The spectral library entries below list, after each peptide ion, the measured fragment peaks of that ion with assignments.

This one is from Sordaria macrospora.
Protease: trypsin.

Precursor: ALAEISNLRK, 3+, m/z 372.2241
84.045[2] <imm E-H2O>;
84.081[5] <imm K-NH3>;
86.097[100] <imm L/I>;
91.058[8];
102.055[7] <imm E>;
120.081[1];
126.433[1];
126.448[1];
129.102[5] <y1-H2O>;
130.086[3] <y1-NH3>;
147.113[4] <y1>;
155.081[6];
155.118[3];
157.133[73] <a2>;
173.092[28] <AE-CO internal>;
173.129[2] <IS-CO internal>;
175.118[2];
185.128[21] <b2>;
197.128[4];
197.695[4];
201.087[35] <AE internal>;
201.122[2] <IS internal>;
203.120[2];
215.139[7];
217.137[3];
269.979[2];
285.008[11];
303.214[2] <y2>;
309.192[2] <y5^2+>;
314.171[5] <LAE internal>;
356.070[36];
359.238[2];
365.732[9] <y6^2+>;
374.078[1];
402.241[2];
416.297[3] <y3>;
421.246[6] <y7-H2O^2+>;
430.251[3] <y7^2+>;
465.770[14] <y8^2+>;
489.277[10];
513.311[2] <y4-NH3>;
530.341[12] <y4>;
568.384[1];
571.011[26];
584.347[1];
599.361[2] <y5-H2O>;
600.343[6] <y5-NH3>;
602.357[7];
617.371[62] <y5>;
699.045[1];
713.418[1];
730.455[41] <y6>;
841.485[1] <y7-H2O>;
859.492[4] <y7>;
1137.754[3];
1148.878[1]
Confidence: 99%

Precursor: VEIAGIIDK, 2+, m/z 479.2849
72.081[96] <imm V>;
74.061[1];
84.045[4] <imm E-H2O>;
84.081[3] <imm K-NH3>;
86.097[44] <imm L/I>;
102.055[9] <imm E>;
104.053[4];
110.071[13];
115.087[1];
120.081[5];
126.461[1];
129.102[10] <y1-H2O>;
130.086[3] <y1-NH3>;
136.075[5];
139.123[11];
143.118[5] <GI-CO internal>;
147.113[9] <y1>;
157.134[4] <IA-CO internal>;
159.091[5];
160.079[1];
171.113[7] <GI internal>;
175.119[3];
183.113[6];
185.128[5] <IA internal>;
197.128[4];
199.108[1];
201.123[93] <a2>;
214.154[2];
215.139[4];
225.123[1];
229.118[100] <b2>;
232.140[3];
242.150[17] <IAG internal>;
244.130[3] <y2-H2O>;
244.163[1];
262.140[21] <y2>;
284.195[1] <GII internal>;
296.161[1];
298.140[3];
327.239[15];
342.203[7] <b3>;
353.181[4];
355.233[19] <IAGI internal>;
357.173[2];
371.192[2] <EIAG internal>;
375.224[28] <y3>;
399.223[2] <GIID internal>;
418.219[6];
438.271[1];
440.322[3];
451.227[2];
466.263[1];
468.318[2];
470.263[6] <b5>;
484.275[2];
488.308[4] <y4>;
489.255[6];
506.273[2];
545.329[31] <y5>;
554.254[1];
560.294[2];
583.339[3] <b6>;
616.367[56] <y6>;
700.422[1];
729.448[74] <y7>;
729.573[1];
737.366[1];
759.405[3];
840.479[5] <y8-H2O>;
858.491[15] <y8>
Confidence: 99%

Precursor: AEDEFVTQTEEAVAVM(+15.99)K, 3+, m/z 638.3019
136.074[2];
147.113[2] <y1>;
155.081[3];
159.092[2];
159.113[1];
166.087[2];
169.097[2];
173.093[9] <a2>;
173.129[1];
195.077[2];
201.087[6] <b2>;
201.123[4];
207.113[5];
209.129[14];
212.103[3];
213.087[2];
219.150[1];
230.113[3];
230.152[1] <y2-CH4SO>;
231.097[2];
235.108[11];
245.076[7];
247.145[1];
253.120[1];
260.093[3];
266.151[2];
275.176[1];
277.118[2] <y2-NH3>;
294.148[6] <y2>;
301.803[6];
303.170[14];
315.170[1];
316.114[4] <b3>;
320.197[23];
330.181[1];
343.165[18];
355.161[3];
360.143[1] <TEE internal>;
371.159[25];
392.145[7] <DEF internal>;
393.216[5] <y3>;
400.258[3] <y4-CH4SO>;
421.208[1];
430.234[2];
445.159[3] <b4>;
464.253[11] <y4>;
499.322[3] <y5-CH4SO>;
501.249[1];
551.288[1];
563.323[5] <y5>;
570.363[2] <y6-CH4SO>;
578.280[1];
579.281[100];
589.252[1];
592.221[5] <b5>;
602.799[1] <y11-H2O^2+>;
634.360[7] <y6>;
668.345[1];
673.286[1] <b6-H2O>;
691.294[3] <b6>;
699.411[5];
716.406[2];
725.344[1];
763.400[10] <y7>;
775.362[1];
804.458[1];
855.400[2];
892.448[4] <y8>;
893.433[1];
929.485[2];
993.489[5] <y9>
Confidence: 99%